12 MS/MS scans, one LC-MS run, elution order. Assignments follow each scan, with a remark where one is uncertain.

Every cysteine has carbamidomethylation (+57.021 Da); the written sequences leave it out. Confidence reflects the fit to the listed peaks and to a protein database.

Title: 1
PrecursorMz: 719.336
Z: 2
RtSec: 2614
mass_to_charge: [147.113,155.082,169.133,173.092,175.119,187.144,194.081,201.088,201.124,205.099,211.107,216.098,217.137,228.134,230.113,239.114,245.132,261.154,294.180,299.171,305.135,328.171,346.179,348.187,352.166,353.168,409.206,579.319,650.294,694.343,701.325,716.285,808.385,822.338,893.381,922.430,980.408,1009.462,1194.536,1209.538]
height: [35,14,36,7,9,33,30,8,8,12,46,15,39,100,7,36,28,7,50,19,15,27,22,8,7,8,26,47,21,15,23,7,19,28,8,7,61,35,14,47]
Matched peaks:
* 147.113 = y1 +K
* 294.180 = y2 +F
* 409.206 = y3 +D
* 579.319 = y5 +GL
* 694.343 = y6 +D
* 808.385 = y7 +N
* 922.430 = y8 +N
* 1009.462 = y9 +S
* 1209.538 = y11 +AE
* 228.134 = b2 +VQ
* 299.171 = b3 +A
* 211.107 = b2-NH3
* 173.092 = internal AE-CO
* 201.088 = internal AE
Peptide matches: {"VQAESNNDGLDFK picked at isotope +1": "99%"}

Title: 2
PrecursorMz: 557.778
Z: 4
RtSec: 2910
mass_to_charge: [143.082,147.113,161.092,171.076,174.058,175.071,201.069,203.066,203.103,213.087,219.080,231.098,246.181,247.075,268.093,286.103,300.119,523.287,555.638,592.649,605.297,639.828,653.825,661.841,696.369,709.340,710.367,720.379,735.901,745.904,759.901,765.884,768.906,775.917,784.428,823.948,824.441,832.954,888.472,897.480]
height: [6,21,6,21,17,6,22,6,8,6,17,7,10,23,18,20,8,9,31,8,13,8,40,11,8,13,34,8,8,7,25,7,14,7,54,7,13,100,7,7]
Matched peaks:
* 147.113 = y1 +K
* 246.181 = y2 +V
* 735.901 = y11++
* 784.428 = y12++ +P
* 523.287 = y12+++
* 832.954 = y13++ +P
* 555.638 = y13+++
* 897.480 = y14++ +E
* 247.075 = b2 +MD
* 775.917 = y12-NH3++
* 823.948 = y13-H2O++
* 824.441 = y13-NH3++
* 888.472 = y14-H2O++
* 219.080 = a2
* 175.071 = internal DS-CO
* 203.066 = internal DS
* 203.103 = internal TE-CO
* 213.087 = internal TE-H2O
* 231.098 = internal TE
Peptide matches: {"MDSTEPPYSQK(me2)RYEEIVK": "30%"}

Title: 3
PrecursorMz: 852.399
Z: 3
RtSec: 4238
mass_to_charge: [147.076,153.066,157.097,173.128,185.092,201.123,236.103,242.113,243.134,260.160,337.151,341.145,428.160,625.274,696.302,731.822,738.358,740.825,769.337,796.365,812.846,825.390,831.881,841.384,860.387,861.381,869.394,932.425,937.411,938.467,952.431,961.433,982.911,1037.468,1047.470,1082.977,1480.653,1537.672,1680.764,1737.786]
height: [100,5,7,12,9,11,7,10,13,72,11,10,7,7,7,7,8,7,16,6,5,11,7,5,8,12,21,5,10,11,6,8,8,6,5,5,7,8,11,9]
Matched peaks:
* 147.076 = y1 +Q
* 260.160 = y2 +L
* 201.123 = b2 +LS
* 825.390 = b7
* 938.467 = b8 +I
* 1680.764 = b16
* 1737.786 = b17 +G
* 869.394 = b17++
* 961.433 = b19++ +PS
* 243.134 = y2-NH3
* 796.365 = b15-H2O++
* 831.881 = b16-H2O++
* 860.387 = b17-H2O++
* 952.431 = b19-H2O++
* 1082.977 = b21-H2O++
* 173.128 = a2
* 157.097 = internal SP-CO
* 185.092 = internal SP
* 242.113 = internal GPS
* 341.145 = internal PEN
* 625.274 = internal PENFH
* 738.358 = internal PENFHI
Peptide matches: {"LSPENFHIGHDSSSTAGPSCTILQ": "90%"}

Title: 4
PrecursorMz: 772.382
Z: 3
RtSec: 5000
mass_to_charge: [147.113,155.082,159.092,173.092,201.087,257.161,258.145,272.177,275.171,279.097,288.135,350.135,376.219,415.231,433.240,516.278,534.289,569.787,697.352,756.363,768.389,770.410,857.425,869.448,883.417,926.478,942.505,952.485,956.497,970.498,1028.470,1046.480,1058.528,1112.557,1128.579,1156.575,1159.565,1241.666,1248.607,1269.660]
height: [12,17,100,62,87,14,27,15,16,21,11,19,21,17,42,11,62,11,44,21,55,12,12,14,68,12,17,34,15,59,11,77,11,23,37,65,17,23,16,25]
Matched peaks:
* 147.113 = y1 +K
* 275.171 = y2 +Q
* 376.219 = y3 +T
* 433.240 = y4 +G
* 534.289 = y5 +T
* 697.352 = y6 +Y
* 768.389 = y7 +A
* 883.417 = y8 +D
* 1046.480 = y9 +Y
* 1159.565 = y10 +I
* 201.087 = b2 +AE
* 756.363 = b7
* 869.448 = b8 +I
* 970.498 = b9 +T
* 1156.575 = b10 +W
* 1269.660 = b11 +I
* 257.161 = y2-H2O
* 258.145 = y2-NH3
* 415.231 = y4-H2O
* 516.278 = y5-H2O
* 1028.470 = y9-H2O
* 952.485 = b9-H2O
* 569.787 = b10-H2O++
* 173.092 = a2
* 942.505 = a9
* 1128.579 = a10
* 1241.666 = a11
* 279.097 = internal YD
* 288.135 = internal TW
* 350.135 = internal YDA
* 159.092 = Imm-W
Peptide matches: {"AEVNADRITWIYDAYTGTQK": "99%"}

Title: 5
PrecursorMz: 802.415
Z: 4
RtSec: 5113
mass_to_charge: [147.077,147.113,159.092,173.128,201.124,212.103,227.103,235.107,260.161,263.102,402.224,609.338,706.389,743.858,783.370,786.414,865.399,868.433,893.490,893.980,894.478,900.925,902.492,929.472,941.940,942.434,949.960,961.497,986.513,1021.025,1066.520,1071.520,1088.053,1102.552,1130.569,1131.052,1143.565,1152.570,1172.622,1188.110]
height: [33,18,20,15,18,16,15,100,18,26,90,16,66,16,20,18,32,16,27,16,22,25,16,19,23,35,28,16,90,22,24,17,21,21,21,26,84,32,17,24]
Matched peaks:
* 609.338 = y5
* 706.389 = y6 +P
* 402.224 = y7++ +P
* 1172.622 = b10
* 893.490 = b15++
* 986.513 = b17++ +AD
* 1066.520 = b18++ +C
* 1152.570 = b20++ +AT
* 786.414 = y7-NH3
* 1143.565 = b20-H2O++
* 173.128 = internal SL-CO
* 201.124 = internal SL
Peptide matches: {"VSLEYRPVIDRTLNEADCATVPPAIRSY picked at isotope +1": "90%"}

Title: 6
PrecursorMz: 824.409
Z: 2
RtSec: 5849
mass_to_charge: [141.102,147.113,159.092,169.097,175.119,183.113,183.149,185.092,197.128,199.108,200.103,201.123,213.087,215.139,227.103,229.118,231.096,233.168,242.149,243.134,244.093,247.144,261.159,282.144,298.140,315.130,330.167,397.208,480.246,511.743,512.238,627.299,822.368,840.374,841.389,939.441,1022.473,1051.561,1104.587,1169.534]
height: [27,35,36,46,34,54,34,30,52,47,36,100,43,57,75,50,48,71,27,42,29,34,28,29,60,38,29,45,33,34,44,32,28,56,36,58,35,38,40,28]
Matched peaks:
* 229.118 = b2 +EV
* 840.374 = b8
* 939.441 = b9 +V
* 1169.534 = b11 +TE
* 215.139 = y2-H2O
* 282.144 = b3-H2O
* 822.368 = b8-H2O
* 1022.473 = b10-H2O
* 201.123 = a2
* 298.140 = internal PEA
* 315.130 = internal AQD
* 330.167 = internal VTE
* 397.208 = internal PEAV
* 627.299 = internal PEAVTE
Peptide matches: {"EVAQDPEAVTEVFLT": "85%"}

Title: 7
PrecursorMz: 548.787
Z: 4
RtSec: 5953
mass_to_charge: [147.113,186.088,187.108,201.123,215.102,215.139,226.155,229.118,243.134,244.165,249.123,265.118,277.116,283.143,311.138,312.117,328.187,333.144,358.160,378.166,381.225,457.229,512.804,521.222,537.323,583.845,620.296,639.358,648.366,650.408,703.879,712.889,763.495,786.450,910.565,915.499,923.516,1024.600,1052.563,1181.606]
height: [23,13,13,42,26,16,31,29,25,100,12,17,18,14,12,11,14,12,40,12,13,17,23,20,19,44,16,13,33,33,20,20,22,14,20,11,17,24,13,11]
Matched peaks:
* 147.113 = y1 +K
* 244.165 = y2 +P
* 381.225 = y3 +H
* 537.323 = y4 +R
* 650.408 = y5 +L
* 763.495 = y6 +L
* 910.565 = y7 +F
* 1024.600 = y8 +N
* 512.804 = y8++
* 583.845 = y10++ +AA
* 648.366 = y11++ +E
* 712.889 = y12++ +E
* 215.102 = b2 +VD
* 328.187 = b3 +L
* 457.229 = b4 +E
* 620.296 = b5 +Y
* 226.155 = y2-H2O
* 639.358 = y11-H2O++
* 703.879 = y12-H2O++
* 187.108 = a2
* 186.088 = internal AN
* 201.123 = internal DL-CO
* 215.139 = internal LE-CO
* 229.118 = internal DL
* 243.134 = internal LE
* 249.123 = internal FE-CO
* 277.116 = internal FE
* 283.143 = internal YF-CO
* 311.138 = internal YF
* 358.160 = internal DLE
* 521.222 = internal DLEY
Peptide matches: {"VDLEYFEEAANFLLRHPK picked at isotope +1": "99%"}

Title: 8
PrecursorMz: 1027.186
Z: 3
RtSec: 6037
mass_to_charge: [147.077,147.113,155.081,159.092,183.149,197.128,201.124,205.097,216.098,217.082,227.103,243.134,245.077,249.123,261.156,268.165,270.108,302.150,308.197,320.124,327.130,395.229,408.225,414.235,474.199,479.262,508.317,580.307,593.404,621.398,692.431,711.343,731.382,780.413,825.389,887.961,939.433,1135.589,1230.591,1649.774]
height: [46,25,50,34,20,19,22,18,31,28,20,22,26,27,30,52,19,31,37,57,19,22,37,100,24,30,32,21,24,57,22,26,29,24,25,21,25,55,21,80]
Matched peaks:
* 147.113 = y1 +K
* 261.156 = y3 +GG
* 408.225 = y4 +F
* 479.262 = y5 +A
* 580.307 = y6 +T
* 711.343 = y7 +M
* 1230.591 = y11
* 1649.774 = y15
* 825.389 = y15++
* 1135.589 = y21++
* 205.097 = b2 +FG
* 320.124 = b3 +D
* 474.199 = b5-H2O
* 268.165 = internal VAP
* 308.197 = internal PPL
* 395.229 = internal PPLS
* 508.317 = internal PPLSL
* 621.398 = internal PPLSLL
Peptide matches: {"FGDATFVAPPLSLLPNAHYEQVMTAFGGK picked at isotope +1": "90%"}

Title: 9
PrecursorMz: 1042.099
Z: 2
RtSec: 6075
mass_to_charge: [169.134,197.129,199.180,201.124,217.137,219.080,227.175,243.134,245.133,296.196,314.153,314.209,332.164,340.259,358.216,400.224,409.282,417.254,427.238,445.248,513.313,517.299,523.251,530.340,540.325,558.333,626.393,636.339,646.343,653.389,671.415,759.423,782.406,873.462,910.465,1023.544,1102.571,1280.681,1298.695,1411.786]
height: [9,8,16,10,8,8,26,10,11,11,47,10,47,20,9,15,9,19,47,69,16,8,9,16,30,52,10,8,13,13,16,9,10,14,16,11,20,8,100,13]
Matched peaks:
* 517.299 = y4
* 646.343 = y5 +E
* 759.423 = y6 +L
* 873.462 = y7 +N
* 1102.571 = y10 +GTA
* 1298.695 = y12 +PV
* 1411.786 = y13 +L
* 201.124 = b2 +LS
* 332.164 = b3 +M
* 445.248 = b4 +I
* 558.333 = b5 +I
* 671.415 = b6 +L
* 1280.681 = y12-H2O
* 314.153 = b3-H2O
* 427.238 = b4-H2O
* 540.325 = b5-H2O
* 417.254 = a4
* 530.340 = a5
* 169.134 = internal PV-CO
* 197.129 = internal PV
* 199.180 = internal II-CO
* 217.137 = internal MI-CO
* 219.080 = internal SM
* 227.175 = internal II
* 243.134 = internal LE
* 245.133 = internal MI
* 340.259 = internal IIL
* 358.216 = internal MII
Peptide matches: {"LSMIILLPVGTANLEQIEK picked at isotope +1": "99%"}

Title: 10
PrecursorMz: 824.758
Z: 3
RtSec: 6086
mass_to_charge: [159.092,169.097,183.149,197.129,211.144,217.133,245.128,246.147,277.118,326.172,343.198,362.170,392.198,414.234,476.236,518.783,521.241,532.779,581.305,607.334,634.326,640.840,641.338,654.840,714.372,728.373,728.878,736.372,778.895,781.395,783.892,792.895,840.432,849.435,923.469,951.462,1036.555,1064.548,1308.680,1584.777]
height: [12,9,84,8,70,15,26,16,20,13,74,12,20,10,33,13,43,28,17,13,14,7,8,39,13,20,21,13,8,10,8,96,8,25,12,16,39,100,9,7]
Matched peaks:
* 246.147 = y2 +LN
* 343.198 = y3 +P
* 414.234 = y4 +A
* 607.334 = b5
* 736.372 = b6 +E
* 951.462 = b9 +SAG
* 476.236 = b9++
* 1064.548 = b10 +L
* 532.779 = b10++
* 581.305 = b11++ +P
* 1308.680 = b12 +F
* 654.840 = b12++
* 728.373 = b13++ +F
* 1584.777 = b14 +E
* 792.895 = b14++
* 849.435 = b15++ +I
* 326.172 = y3-NH3
* 783.892 = b14-H2O++
* 840.432 = b15-H2O++
* 923.469 = a9
* 1036.555 = a10
* 169.097 = internal AP
* 183.149 = internal LP-CO
* 211.144 = internal LP
* 217.133 = internal PF-CO
* 245.128 = internal PF
* 277.118 = internal FE
* 362.170 = internal FVD
* 392.198 = internal PFF
* 521.241 = internal PFFE
* 634.326 = internal PFFEI
* 781.395 = internal PFFEIF
* 728.878 = b13++ isotope
Peptide matches: {"AREIHESAGLPFFEIFVDAPLN": "99%"}

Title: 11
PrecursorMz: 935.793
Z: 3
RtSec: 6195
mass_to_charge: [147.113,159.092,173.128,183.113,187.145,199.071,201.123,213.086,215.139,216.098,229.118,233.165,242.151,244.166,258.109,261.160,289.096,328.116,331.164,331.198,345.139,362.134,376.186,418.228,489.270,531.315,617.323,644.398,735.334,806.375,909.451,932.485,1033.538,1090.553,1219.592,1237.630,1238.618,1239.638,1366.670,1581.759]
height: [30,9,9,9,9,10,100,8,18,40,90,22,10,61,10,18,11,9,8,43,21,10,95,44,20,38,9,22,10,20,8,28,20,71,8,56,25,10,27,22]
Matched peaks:
* 147.113 = y1 +K
* 244.166 = y2 +P
* 331.198 = y3 +S
* 418.228 = y4 +S
* 531.315 = y5 +L
* 644.398 = y6 +L
* 932.485 = y8 +CQ
* 1033.538 = y9 +T
* 1090.553 = y10 +G
* 1237.630 = y11 +F
* 1366.670 = y12 +E
* 1581.759 = y14 +SQ
* 229.118 = b2 +DL
* 376.186 = b3 +F
* 489.270 = b4 +L
* 617.323 = b5 +Q
* 201.123 = a2
* 216.098 = internal SQ
* 233.165 = internal LF-CO
* 242.151 = internal LQ
* 258.109 = internal QE
* 261.160 = internal LF
* 289.096 = internal CQ
* 345.139 = internal SQE
Peptide matches: {"DLFLQGAYDTVSQEFGTCQLLSSPK picked at isotope +1": "90%"}

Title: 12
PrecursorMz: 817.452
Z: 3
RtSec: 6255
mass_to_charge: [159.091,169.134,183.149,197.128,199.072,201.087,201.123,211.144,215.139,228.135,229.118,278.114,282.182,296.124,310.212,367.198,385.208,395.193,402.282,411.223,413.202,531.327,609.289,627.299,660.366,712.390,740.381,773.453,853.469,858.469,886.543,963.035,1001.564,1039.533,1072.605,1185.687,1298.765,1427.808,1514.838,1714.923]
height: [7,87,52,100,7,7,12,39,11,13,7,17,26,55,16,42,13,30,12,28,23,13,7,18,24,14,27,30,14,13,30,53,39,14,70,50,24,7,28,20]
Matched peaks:
* 402.282 = y3 +VRK
* 531.327 = y4 +E
* 660.366 = y5 +E
* 773.453 = y6 +L
* 886.543 = y7 +I
* 1001.564 = y8 +D
* 1072.605 = y9 +A
* 1185.687 = y10 +L
* 1298.765 = y11 +L
* 1427.808 = y12 +E
* 1514.838 = y13 +S
* 1714.923 = y15 +AE
* 963.035 = y17++ +PL
* 413.202 = b4
* 199.072 = b2-H2O
* 296.124 = b3-H2O
* 395.193 = b4-H2O
* 385.208 = a4
* 169.134 = internal PV-CO
* 183.149 = internal IP-CO
* 197.128 = internal PV
* 201.087 = internal AE
* 201.123 = internal DI-CO
* 211.144 = internal IP
* 229.118 = internal DI
* 282.182 = internal PLA
* 310.212 = internal PVI
* 411.223 = internal PLAE
* 627.299 = internal PLAESE
Peptide matches: {"ESPVIPLAESELLADILEEVRK": "99%"}

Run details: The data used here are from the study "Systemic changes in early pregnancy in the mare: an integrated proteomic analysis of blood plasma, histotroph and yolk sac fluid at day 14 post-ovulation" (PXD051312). The sample is from Equus caballus. Peptides were generated by digestion with trypsin. The data were collected using HCD fragmentation.